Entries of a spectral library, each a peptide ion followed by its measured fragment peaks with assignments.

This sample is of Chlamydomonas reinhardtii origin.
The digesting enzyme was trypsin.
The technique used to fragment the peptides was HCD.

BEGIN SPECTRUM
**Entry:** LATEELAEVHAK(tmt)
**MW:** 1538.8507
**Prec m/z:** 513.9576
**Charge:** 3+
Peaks
110.071 [46] "imm H"
112.087 [13]
115.086 [4]
120.080 [17]
136.075 [20]
140.070 [3]
141.065 [4]
144.080 [4]
144.102 [5]
155.081 [5] "internal AT-H2O"
155.117 [3]
157.133 [43] "a(2)"
158.091 [3]
160.312 [3]
166.086 [7]
167.081 [4]
169.522 [3]
173.091 [16] "internal AT"
175.118 [40]
183.112 [4]
185.091 [13]
185.128 [38] "b(2)"
188.159 [4]
189.049 [4]
195.076 [7]
197.127 [5]
201.086 [19] "internal AE"
201.123 [3]
203.102 [14] "internal TE-CO"
209.102 [7] "internal HA"
213.086 [14] "internal TE-H2O"
215.138 [5] "internal EL-CO"
225.122 [3] "internal EL-H2O"
230.169 [60] "tag ion"
231.096 [25] "internal TE"
237.134 [3] "internal VH"
241.081 [13] "internal EE-H2O"
243.133 [4] "internal EL"
244.359 [3]
244.371 [4]
248.180 [4]
259.092 [5] "internal EE"
268.164 [4] "b(3)-H2O"
272.171 [8]
273.210 [3]
274.186 [3]
284.123 [5]
286.175 [4] "b(3)"
292.688 [44] "y(3)(2+)"
314.169 [7] "internal ELA"
315.142 [3]
342.126 [4] "internal TEE-H2O"
342.222 [7] "y(4)(2+)"
360.138 [21] "internal TEE"
370.124 [3]
370.182 [4]
371.190 [4]
376.274 [80] "y(1)"
392.694 [4]
412.414 [3]
425.201 [4]
430.249 [4]
434.903 [3]
437.212 [4] "internal AEVH"
442.262 [20] "y(6)(2+)"
447.311 [100] "y(2)"
455.235 [3]
455.496 [3]
469.183 [4]
489.799 [3] "y(7)-H2O(2+)"
498.804 [6] "y(7)(2+)"
504.299 [4]
526.247 [4] "b(5)-H2O"
543.260 [3]
544.255 [4] "b(5)"
579.295 [4]
584.369 [77] "y(3)"
614.366 [6]
632.325 [4]
670.734 [3]
683.438 [29] "y(4)"
685.450 [4]
757.733 [4]
812.482 [3] "y(5)"
827.024 [3]
883.515 [27] "y(6)"
946.468 [4]
946.576 [4]
996.604 [7] "y(7)"
1178.302 [4]
END SPECTRUM
Conf.: 99%

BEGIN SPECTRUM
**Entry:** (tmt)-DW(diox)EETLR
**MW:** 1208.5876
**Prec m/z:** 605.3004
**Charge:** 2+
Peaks
110.071 [10]
111.044 [9]
112.087 [12] "imm R-NH3"
115.086 [10]
116.070 [6]
120.080 [7]
133.085 [6]
136.075 [22]
140.437 [4]
156.113 [7]
158.092 [21] "y(1)-NH3"
175.118 [100] "y(1)"
199.096 [6]
213.086 [7]
219.379 [5]
224.871 [5]
230.169 [90] "tag ion"
245.090 [7]
248.180 [7]
288.201 [7] "y(2)"
330.335 [5]
343.143 [8]
345.196 [8] "b(1)"
362.223 [17]
373.131 [5]
376.275 [61]
389.249 [19] "y(3)"
433.294 [9]
465.501 [5]
475.344 [5]
490.318 [6]
497.571 [5]
502.876 [5]
518.292 [11] "y(4)"
535.269 [9] "a(2)"
563.263 [11] "b(2)"
634.330 [5]
653.381 [7]
664.311 [19] "a(3)"
692.305 [39] "b(3)"
766.574 [5]
793.355 [6] "a(4)"
819.061 [5]
821.348 [58] "b(4)"
848.374 [39] "y(6)-NH3"
865.404 [30] "y(6)"
878.369 [7]
894.406 [10] "a(5)"
904.386 [26] "b(5)-H2O"
922.397 [34] "b(5)"
945.367 [7]
945.476 [6]
1051.471 [8]
1052.462 [39]
1055.472 [21]
END SPECTRUM
Conf.: 90%

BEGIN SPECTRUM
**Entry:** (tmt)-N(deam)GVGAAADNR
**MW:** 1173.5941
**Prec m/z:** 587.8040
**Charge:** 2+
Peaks
112.087 [8] "imm R-NH3"
112.112 [19]
115.086 [4]
157.071 [1]
158.092 [6] "y(1)-NH3"
173.149 [1]
175.111 [1]
175.118 [24] "y(1)"
175.156 [2]
186.086 [1]
188.159 [2]
216.153 [1]
226.289 [1]
230.169 [24] "tag ion"
238.082 [1]
247.195 [2]
248.180 [20]
255.107 [6]
258.107 [1] "internal AAD"
272.121 [1]
272.134 [26] "y(2)-NH3"
272.171 [1]
273.211 [18]
284.579 [1]
289.161 [100] "y(2)"
315.174 [1]
345.196 [83] "b(1)"
357.701 [1]
370.134 [2]
376.274 [1]
387.160 [1] "y(3)-NH3"
402.216 [5] "b(2)"
404.187 [1] "y(3)"
458.200 [1] "y(4)-NH3"
473.252 [4]
473.289 [6] "a(3)"
501.284 [5] "b(3)"
546.261 [2] "y(5)"
558.306 [8] "b(4)"
558.341 [1]
578.795 [2] "parent-H2O(2+)"
579.289 [2] "parent-NH3(2+)"
581.270 [1]
585.355 [1]
601.348 [4] "a(5)"
629.343 [23] "b(5)"
672.383 [1] "a(6)"
674.318 [4] "y(7)"
686.634 [1]
700.380 [16] "b(6)"
771.419 [8] "b(7)"
773.385 [1] "y(8)"
788.442 [2]
812.394 [1] "y(9)-H2O"
813.381 [7] "y(9)-NH3"
830.408 [57] "y(9)"
830.892 [1]
886.444 [26] "b(8)"
888.444 [2]
945.432 [6]
945.784 [2]
945.870 [3]
999.436 [1]
1000.448 [2]
1002.450 [1]
1009.469 [1]
1016.476 [5]
1017.474 [11]
1034.531 [11]
1057.459 [1]
END SPECTRUM
Conf.: 99%

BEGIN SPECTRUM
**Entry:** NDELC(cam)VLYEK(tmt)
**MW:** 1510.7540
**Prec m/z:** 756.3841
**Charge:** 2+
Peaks
110.071 [16]
112.087 [10]
115.086 [2]
120.080 [15]
133.042 [16] "imm C(cam)"
136.075 [20] "imm Y"
141.101 [8]
155.081 [2]
158.092 [7]
159.075 [3]
169.096 [6]
169.133 [20]
173.091 [2]
175.118 [32]
176.158 [6]
181.060 [2]
184.071 [9]
185.091 [4]
187.070 [4]
188.159 [2]
197.119 [2]
197.128 [42]
199.071 [3]
201.122 [2]
202.081 [8] "a(2)"
213.049 [11] "b(2)-NH3"
213.086 [3]
225.042 [3]
225.122 [3] "internal EL-H2O"
226.165 [2]
229.117 [7]
229.166 [3]
230.076 [74] "b(2)"
230.169 [91] "tag ion"
230.181 [2]
232.110 [17] "internal C(cam)V-CO"
239.093 [3]
243.133 [4] "internal EL"
245.075 [9] "internal DE"
248.179 [7]
258.107 [3]
260.105 [13] "internal C(cam)V"
269.148 [4]
272.170 [11]
274.120 [10] "internal LC(cam)"
282.179 [3]
284.123 [13]
288.201 [3]
294.143 [3]
297.117 [3]
297.143 [6]
300.081 [8]
301.242 [4]
310.138 [7]
312.153 [3]
324.081 [8]
326.169 [20]
329.237 [6]
338.180 [4]
341.107 [4] "b(3)-H2O"
342.091 [18] "b(3)-NH3"
345.195 [7]
355.159 [7]
358.158 [7] "internal DEL"
359.118 [79] "b(3)"
373.188 [9] "internal LC(cam)V"
376.274 [100] "y(1)"
381.138 [3]
383.190 [4]
385.151 [7] "internal ELC(cam)-H2O"
390.106 [2]
403.162 [3] "internal ELC(cam)"
409.167 [2]
409.178 [2]
409.206 [47]
413.164 [4]
421.217 [3]
427.180 [7]
427.217 [15]
428.140 [2]
454.190 [2] "b(4)-H2O"
472.202 [12] "b(4)"
473.325 [9]
487.306 [15] "y(2)-H2O"
505.316 [69] "y(2)"
541.221 [3]
558.304 [13]
615.208 [3] "b(5)-NH3"
618.400 [10]
668.378 [85] "y(3)"
689.438 [18]
750.345 [8]
781.462 [94] "y(4)"
781.535 [3]
804.464 [7]
875.501 [7]
880.530 [31] "y(5)"
958.504 [2]
972.552 [46]
1040.562 [32] "y(6)"
END SPECTRUM
Conf.: 99%

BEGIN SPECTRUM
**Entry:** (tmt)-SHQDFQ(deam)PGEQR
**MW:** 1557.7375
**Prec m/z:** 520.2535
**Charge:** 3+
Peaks
110.071 [16] "imm H"
111.055 [2]
112.087 [13] "imm R-NH3"
115.086 [5]
116.070 [9]
120.076 [2]
120.081 [45] "imm F"
136.075 [2]
141.066 [2]
155.081 [6] "internal PG"
158.092 [18] "y(1)-NH3"
173.149 [3]
175.118 [61] "y(1)"
176.159 [5]
187.071 [5] "internal GE"
188.159 [2]
204.631 [2]
209.092 [2]
213.636 [39]
226.082 [5]
226.118 [5]
227.066 [7]
227.633 [15] "b(2)(2+)"
230.158 [2]
230.169 [43] "tag ion"
235.106 [9]
236.147 [21]
240.096 [2]
244.092 [10] "internal QD"
248.180 [5]
251.113 [2]
269.123 [7]
272.171 [2]
277.665 [3]
284.123 [9] "internal Q(deam)PG"
286.150 [11] "y(2)-NH3"
289.207 [5] "a(1)"
291.663 [27] "b(3)(2+)"
292.153 [3]
293.650 [13] "y(5)(2+)"
299.191 [5]
303.176 [36] "y(2)"
304.670 [10]
313.184 [2]
316.217 [2]
317.201 [20] "b(1)"
340.662 [27] "b(4)-NH3(2+)"
349.176 [96] "b(4)(2+)"
350.169 [8]
376.275 [11]
388.237 [2]
394.171 [2]
399.708 [4]
400.199 [8]
408.712 [8]
412.182 [5] "internal PGEQ"
416.247 [6]
422.710 [2] "b(5)(2+)"
426.265 [13] "a(2)"
429.207 [2]
430.204 [8]
432.220 [2] "y(3)"
436.249 [7] "b(2)-H2O"
445.259 [10]
454.207 [2]
454.260 [58] "b(2)"
456.257 [3]
467.710 [5]
473.329 [3]
488.267 [62]
489.240 [22] "y(4)"
511.265 [21]
526.260 [3]
552.239 [2]
564.332 [8]
569.265 [10] "y(5)-NH3"
582.319 [6] "b(3)"
586.292 [100] "y(5)"
592.328 [11]
663.328 [3]
682.318 [2]
688.335 [6]
697.343 [21] "b(4)"
698.329 [17]
715.337 [6] "y(6)"
718.369 [5]
736.381 [7]
792.358 [2]
817.406 [5]
819.412 [6]
844.405 [3] "b(5)"
862.403 [9] "y(7)"
864.399 [10]
865.404 [10]
881.458 [4]
882.450 [7]
883.403 [2]
884.454 [2]
977.432 [2] "y(8)"
978.432 [3] "y(8)+i"
END SPECTRUM
Conf.: 99%